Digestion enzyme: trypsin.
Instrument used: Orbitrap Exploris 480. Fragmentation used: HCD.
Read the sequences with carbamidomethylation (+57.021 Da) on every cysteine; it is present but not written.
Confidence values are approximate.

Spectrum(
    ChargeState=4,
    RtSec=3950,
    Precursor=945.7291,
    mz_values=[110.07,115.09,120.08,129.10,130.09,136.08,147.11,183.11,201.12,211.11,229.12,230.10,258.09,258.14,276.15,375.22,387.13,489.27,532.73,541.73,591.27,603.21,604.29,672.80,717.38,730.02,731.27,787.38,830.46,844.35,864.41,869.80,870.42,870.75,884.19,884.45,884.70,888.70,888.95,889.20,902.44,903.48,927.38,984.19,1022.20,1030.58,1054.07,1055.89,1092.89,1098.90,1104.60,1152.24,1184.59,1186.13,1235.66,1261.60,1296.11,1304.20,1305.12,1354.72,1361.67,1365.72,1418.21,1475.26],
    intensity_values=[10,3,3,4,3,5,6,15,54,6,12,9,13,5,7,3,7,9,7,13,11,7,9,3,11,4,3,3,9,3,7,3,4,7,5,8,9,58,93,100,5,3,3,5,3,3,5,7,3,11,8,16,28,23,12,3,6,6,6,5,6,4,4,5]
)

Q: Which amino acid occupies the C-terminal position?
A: Lysine (K)

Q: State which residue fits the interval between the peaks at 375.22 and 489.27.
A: Taking the difference yields 114.05, in agreement with asparagine (N), residue mass 114.04.

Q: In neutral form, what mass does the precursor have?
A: It comes to 3778.887 Da, via (m/z − 1.00728) × 4.

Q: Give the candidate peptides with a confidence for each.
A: EVPCETDQLTHVYTFILRPDATYSILIDNVEK
Conf.: almost certain

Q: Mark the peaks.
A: 147.11 is y1; 276.15 is y2; 375.22 is y3; 489.27 is y4; 604.29 is y5; 717.38 is y6; 830.46 is y7; 1030.58 is y9; 1365.72 is y12; 1054.07 is y18++; 1104.60 is y19++; 1186.13 is y20++; 1235.66 is y21++; 1304.20 is y22++; 869.80 is y22+++; 1354.72 is y23++; 903.48 is y23+++; 1022.20 is y26+++; 1055.89 is y27+++; 1098.90 is y28+++; 1152.24 is y29+++; 1184.59 is y30+++; 888.70 is y30++++; 229.12 is b2; 129.10 is y1-H2O; 130.09 is y1-NH3; 258.14 is y2-H2O; 211.11 is b2-H2O; 201.12 is a2; 387.13 is PCE internal; 603.21 is PCETD internal; 731.27 is PCETDQ internal; 110.07 is imm H; 120.08 is imm F; 136.08 is imm Y; 888.95 is y30++++ 13C; 889.20 is y30++++ 13C2